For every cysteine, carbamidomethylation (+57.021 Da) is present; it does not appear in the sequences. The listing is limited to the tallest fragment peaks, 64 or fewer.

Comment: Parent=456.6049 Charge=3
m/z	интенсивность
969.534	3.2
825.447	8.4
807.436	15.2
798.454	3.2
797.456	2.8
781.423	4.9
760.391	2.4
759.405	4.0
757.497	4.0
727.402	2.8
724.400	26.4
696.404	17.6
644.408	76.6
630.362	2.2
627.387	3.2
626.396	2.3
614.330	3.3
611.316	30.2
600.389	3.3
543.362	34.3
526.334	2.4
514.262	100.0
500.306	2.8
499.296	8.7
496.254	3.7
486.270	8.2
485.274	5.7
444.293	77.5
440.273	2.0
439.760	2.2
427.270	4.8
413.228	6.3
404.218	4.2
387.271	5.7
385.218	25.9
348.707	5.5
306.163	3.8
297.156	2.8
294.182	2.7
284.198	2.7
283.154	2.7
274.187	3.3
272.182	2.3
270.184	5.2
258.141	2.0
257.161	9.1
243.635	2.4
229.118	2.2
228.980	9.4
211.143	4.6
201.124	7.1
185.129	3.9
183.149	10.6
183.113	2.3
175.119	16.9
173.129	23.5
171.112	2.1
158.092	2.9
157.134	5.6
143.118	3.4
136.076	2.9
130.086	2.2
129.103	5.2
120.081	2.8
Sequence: RLDQ[+0.9840]PITVGLVR
Probability correct: 0.99
Formula: C60H106N18O18 | Explained intensity: 84% | Bonds covered: 9 of 11 | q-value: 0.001 | Neutral mass: 1366.793 Da
Peak assignments: internal-GL-CO = 143.12, y1-NH3 = 158.09, internal-GL = 171.11, internal-TV-CO = 173.13, y1 = 175.12, internal-TV-H2O = 183.11, internal-PI-CO = 183.15, internal-TV = 201.12, internal-PI = 211.14, internal-LD = 229.12, y2-NH3 = 257.16, y5++ = 272.18, y2 = 274.19, b5-H2O++ = 297.16, b5++ = 306.16, b3 = 385.22, y3 = 387.27, b7-H2O++ = 404.22, b7++ = 413.23, y4-NH3 = 427.27, y4 = 444.29, a4 = 486.27, b4-H2O = 496.25, b4 = 514.26, y5-NH3 = 526.33, y5 = 543.36, b5 = 611.32, y6-H2O = 626.40, y6-NH3 = 627.39, y6 = 644.41, a6 = 696.40, b6 = 724.40, y7 = 757.50, a7 = 797.46, b7-H2O = 807.44, b7 = 825.45

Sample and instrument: Experimental condition: organism: Metallosphaera javensis and Candidatus Micrarchaeota ARM-1; material: whole cells; treatment: co-culture with symbiont ARM-1. The peptides come from proteins digested with trypsin. Spectra were acquired by HCD fragmentation; the instrument was Orbitrap Exploris 480.